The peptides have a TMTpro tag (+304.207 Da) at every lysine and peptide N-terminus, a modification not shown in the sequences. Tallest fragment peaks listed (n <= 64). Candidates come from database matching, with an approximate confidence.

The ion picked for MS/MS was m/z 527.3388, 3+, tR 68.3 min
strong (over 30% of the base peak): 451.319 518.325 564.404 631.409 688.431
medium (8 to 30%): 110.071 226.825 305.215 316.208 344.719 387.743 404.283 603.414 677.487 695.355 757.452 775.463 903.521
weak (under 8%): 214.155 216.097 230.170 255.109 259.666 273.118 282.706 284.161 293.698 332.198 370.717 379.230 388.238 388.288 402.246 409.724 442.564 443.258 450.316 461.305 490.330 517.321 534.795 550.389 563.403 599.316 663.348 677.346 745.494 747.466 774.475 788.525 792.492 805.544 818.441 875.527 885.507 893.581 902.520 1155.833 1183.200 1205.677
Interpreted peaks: y1 +K = 451.319, y2 +I = 564.404, y2^2 = 282.706, y3 +I = 677.487, y4 +Q = 805.544, b1 +V = 404.283, b2 +N = 518.325, b3 +I = 631.409, b4 +G = 688.431, b5 +S = 775.463, b6 +Q = 903.521, y4-17 = 788.525, b5-18 = 757.452, b6-18 = 885.507, a2 = 490.330, a3 = 603.414, a5 = 747.466, a6 = 875.527, int. SQ = 216.097, int. GSQ-18 = 255.109, int. GSQ = 273.118, cleaved tag = 305.215
First choice: VNIGSQIIK
Match confidence: 99%
Also possible: none
Modified residues: only the fixed ones
Elemental formula: C59[13C]14H128N14[15N]4O19
Theoretical neutral mass: 1578.9954 Da
Bonds covered: 8 of 8
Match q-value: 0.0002
Species: Bdellovibrio bacteriovorus
Neutral mass: 1578.995 Da
Order taken from the database: none

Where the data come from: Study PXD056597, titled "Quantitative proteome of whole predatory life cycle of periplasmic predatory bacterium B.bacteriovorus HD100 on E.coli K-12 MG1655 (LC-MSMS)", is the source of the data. The sample was obtained from Bdellovibrio bacteriovorus HD100. Recorded for this sample: strain: HD100 and K-12 MG1655; material: cell pellet; genotype: wild type; medium: Ca/HEPES buffer. The protease used was trypsin. Measurements were performed with Orbitrap Fusion Lumos as the instrument.